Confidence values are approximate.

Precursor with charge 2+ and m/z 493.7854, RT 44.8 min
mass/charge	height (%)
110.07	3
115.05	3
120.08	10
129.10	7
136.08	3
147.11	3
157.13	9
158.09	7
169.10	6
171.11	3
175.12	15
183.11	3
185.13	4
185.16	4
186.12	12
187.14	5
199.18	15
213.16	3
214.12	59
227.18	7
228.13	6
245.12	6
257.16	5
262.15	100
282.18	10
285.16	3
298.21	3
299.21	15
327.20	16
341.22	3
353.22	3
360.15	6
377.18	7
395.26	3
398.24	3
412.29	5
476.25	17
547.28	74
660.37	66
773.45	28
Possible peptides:
  GGVLLAVDSR: very high
Modifications: none | Calculated monoisotopic mass: 985.5556 Da | Intensity explained: 86% | Species: Drosophila melanogaster | Measured neutral mass: 985.556 Da
Annotated peaks: 175.12 -> y1, 262.15 -> y2, 377.18 -> y3, 476.25 -> y4, 547.28 -> y5, 660.37 -> y6, 773.45 -> y7, 115.05 -> b2, 214.12 -> b3, 327.20 -> b4, 158.09 -> y1-NH3, 245.12 -> y2-NH3, 360.15 -> y3-NH3, 186.12 -> a3, 299.21 -> a4, 157.13 -> internal LA-CO, 171.11 -> internal AV, 185.13 -> internal LA, 185.16 -> internal VL-CO, 199.18 -> internal LL-CO, 213.16 -> internal VL, 227.18 -> internal LL, 298.21 -> internal LLA

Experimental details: Source organism: Drosophila melanogaster. Proteolysis was carried out with trypsin. Tandem mass spectra were obtained on Q Exactive by means of HCD fragmentation.